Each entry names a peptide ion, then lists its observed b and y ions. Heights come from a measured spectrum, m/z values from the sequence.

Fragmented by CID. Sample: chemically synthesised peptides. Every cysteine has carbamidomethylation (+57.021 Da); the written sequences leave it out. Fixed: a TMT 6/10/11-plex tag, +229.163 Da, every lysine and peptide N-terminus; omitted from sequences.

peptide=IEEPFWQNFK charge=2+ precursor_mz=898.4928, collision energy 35
343.254	15 = b1;
376.276	12 = y1;
472.297	40 = b2;
523.344	13 = y2;
598.327	2 = y7²⁺;
601.339	60 = b3;
637.387	23 = y3;
698.392	5 = b4;
765.446	19 = y4;
845.461	17 = b5;
951.525	19 = y5;
1031.540	14 = b6;
1098.593	6 = y6;
1159.599	15 = b7;
1195.646	100 = y7;
1273.641	10 = b8;
1324.689	20 = y8;
1420.710	9 = b9;
1453.731	22 = y9

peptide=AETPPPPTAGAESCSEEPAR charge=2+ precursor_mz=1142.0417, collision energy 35
343.209	4 = y3;
430.250	24 = b2;
472.251	6 = y4;
531.298	42 = b3;
601.294	2 = y5;
628.350	4 = b4;
688.326	2 = y6;
725.403	3 = b5;
731.317	3 = y14²⁺;
779.844	41 = y15²⁺;
822.456	2 = b6;
828.370	19 = y16²⁺;
848.357	2 = y7;
876.896	75 = y17²⁺;
927.420	2 = y18²⁺;
935.389	16 = y8;
1020.556	8 = b8;
1064.431	4 = y9;
1091.593	5 = b9;
1192.490	11 = y11;
1219.652	2 = b11;
1263.527	6 = y12;
1348.695	6 = b12;
1364.575	3 = y13;
1435.727	1 = b13;
1461.627	11 = y14;
1558.680	26 = y15;
1595.757	1 = b14;
1655.733	35 = y16;
1752.786	100 = y17;
1811.832	3 = b16;
1853.833	14 = y18;
1940.875	7 = b17;
1982.876	3 = y19

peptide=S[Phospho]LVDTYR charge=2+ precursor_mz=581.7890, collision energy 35
175.119	5 = y1;
338.182	4 = y2;
397.169	9 = b1;
439.230	100 = y3;
510.253	8 = b2;
554.257	19 = y4;
609.321	12 = b3;
653.325	9 = y5;
724.348	47 = b4;
766.409	22 = y6;
825.396	2 = b5;
988.459	2 = b6